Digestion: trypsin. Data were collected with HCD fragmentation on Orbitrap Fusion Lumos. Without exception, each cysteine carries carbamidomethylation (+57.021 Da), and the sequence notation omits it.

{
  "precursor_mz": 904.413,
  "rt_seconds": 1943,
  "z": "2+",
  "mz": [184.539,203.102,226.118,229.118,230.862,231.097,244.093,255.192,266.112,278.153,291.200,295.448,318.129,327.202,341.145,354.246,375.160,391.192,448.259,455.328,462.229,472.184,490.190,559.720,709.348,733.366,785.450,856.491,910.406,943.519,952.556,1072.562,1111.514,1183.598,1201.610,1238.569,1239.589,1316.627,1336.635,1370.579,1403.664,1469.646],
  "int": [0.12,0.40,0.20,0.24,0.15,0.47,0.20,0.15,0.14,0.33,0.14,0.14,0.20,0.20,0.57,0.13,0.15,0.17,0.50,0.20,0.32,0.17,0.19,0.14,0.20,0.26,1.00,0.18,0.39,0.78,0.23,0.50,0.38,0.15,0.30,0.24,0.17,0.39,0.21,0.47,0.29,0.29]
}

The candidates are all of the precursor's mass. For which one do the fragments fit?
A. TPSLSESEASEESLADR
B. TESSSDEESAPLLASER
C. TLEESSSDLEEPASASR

Final answer: B, TESSSDEESAPLLASER. Series b and y, matched ions: 0 for A, 11 for B and 0 for C.

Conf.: high, 99%
Assigned peaks: a2 203.102, b2 231.097, b3 318.129, y3 391.192, y4 462.229, y7 785.450, y8 856.491, y9 943.519, y10 1072.562, y11-18 1183.598, y11 1201.610, y12 1316.627, y13 1403.664